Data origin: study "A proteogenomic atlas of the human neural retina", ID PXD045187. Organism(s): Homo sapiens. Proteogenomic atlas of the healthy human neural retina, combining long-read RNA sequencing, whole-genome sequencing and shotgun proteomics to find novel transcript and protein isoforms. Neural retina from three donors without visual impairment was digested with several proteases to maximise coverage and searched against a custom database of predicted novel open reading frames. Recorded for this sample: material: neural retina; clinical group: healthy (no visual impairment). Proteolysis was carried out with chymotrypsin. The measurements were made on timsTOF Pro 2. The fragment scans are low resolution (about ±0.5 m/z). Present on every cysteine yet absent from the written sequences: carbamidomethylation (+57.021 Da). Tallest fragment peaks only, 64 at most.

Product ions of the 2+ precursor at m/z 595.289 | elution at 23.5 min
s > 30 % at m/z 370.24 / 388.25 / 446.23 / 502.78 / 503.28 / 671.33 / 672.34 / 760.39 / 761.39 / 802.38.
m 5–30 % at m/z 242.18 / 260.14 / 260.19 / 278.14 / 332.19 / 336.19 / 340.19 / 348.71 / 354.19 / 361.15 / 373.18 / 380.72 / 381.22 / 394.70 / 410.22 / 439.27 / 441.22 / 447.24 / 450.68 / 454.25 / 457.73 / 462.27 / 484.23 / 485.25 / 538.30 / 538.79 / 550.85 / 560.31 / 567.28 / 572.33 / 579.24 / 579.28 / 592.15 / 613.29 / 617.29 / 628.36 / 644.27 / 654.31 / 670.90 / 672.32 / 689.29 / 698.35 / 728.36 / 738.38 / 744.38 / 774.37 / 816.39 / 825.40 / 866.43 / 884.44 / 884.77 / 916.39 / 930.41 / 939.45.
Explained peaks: y2 (260.19) | y3 (388.25) | y6 (744.38) | b3 (332.19) | b4 (446.23) | b6 (671.33) | b7 (802.38) | b8 (930.41) | y2-H2O (242.18) | y3-H2O (370.24) | b6-NH3 (654.31) | b6 13C (672.32)
Possible peptides:
- IM[Oxidation]ANPQMQQL | 98%
PTMs: oxidation on M2
Formula: C49H84N14O16S2
Share of listed intensity explained: 29%
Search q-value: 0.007
Residues whose order the peaks leave open: I1-A3, P5-Q6, Q9-L10